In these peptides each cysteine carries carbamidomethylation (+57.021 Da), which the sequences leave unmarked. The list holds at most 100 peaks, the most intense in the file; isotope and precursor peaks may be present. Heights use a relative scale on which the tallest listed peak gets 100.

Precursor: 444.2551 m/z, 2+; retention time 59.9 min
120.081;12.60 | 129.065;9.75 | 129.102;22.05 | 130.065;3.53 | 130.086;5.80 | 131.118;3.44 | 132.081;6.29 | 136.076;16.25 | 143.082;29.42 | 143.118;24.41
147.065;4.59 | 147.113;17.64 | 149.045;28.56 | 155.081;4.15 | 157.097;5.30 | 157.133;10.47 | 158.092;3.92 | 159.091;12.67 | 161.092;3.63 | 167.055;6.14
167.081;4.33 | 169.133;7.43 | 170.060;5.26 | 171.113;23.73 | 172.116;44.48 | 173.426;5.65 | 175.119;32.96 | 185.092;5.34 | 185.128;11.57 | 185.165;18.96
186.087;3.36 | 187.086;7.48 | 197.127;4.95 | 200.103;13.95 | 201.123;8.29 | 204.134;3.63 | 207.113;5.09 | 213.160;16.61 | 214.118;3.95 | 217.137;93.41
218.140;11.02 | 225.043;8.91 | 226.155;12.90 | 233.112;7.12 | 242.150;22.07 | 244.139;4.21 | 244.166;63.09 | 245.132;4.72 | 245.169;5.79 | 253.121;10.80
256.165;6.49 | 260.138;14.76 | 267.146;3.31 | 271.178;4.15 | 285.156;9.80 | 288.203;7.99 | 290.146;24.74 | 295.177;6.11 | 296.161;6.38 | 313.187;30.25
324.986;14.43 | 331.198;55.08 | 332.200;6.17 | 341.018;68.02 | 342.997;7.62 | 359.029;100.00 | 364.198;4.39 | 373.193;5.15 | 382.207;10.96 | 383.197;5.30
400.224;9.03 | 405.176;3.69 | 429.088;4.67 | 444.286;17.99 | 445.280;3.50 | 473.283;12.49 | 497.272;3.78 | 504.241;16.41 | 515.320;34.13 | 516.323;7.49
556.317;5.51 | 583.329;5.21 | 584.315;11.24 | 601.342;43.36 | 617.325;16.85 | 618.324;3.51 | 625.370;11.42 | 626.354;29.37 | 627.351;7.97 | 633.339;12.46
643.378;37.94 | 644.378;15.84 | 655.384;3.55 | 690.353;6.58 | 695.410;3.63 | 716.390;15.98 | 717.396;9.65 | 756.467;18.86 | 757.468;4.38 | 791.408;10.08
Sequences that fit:
1. MLQAISPK (0.70)
2. MLQALSPK (0.30)
Peak labels (first sequence): 147.113 -> y1 | 244.166 -> y2 | 331.198 -> y3 | 515.320 -> y5 | 643.378 -> y6 | 756.467 -> y7 | 245.132 -> b2 | 373.193 -> b3 | 129.102 -> y1-H2O | 130.086 -> y1-NH3 | 226.155 -> y2-H2O | 313.187 -> y3-H2O | 625.370 -> y6-H2O | 626.354 -> y6-NH3 | 217.137 -> a2 | 218.140 -> a2 isotope | 245.169 -> y2 isotope | 332.200 -> y3 isotope | 516.323 -> y5 isotope | 644.378 -> y6 isotope | 757.468 -> y7 isotope

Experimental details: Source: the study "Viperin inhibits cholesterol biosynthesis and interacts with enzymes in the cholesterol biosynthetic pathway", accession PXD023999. The sample originates from Homo sapiens. The sample: strain: HEK293T; material: cells; genotype: 3x-FLAG-viperin overexpression; treatment: anti-FLAG pull-down; extract: anti-FLAG immunoprecipitation. The digestion used trypsin. Instrument and fragmentation method: Orbitrap Fusion, HCD.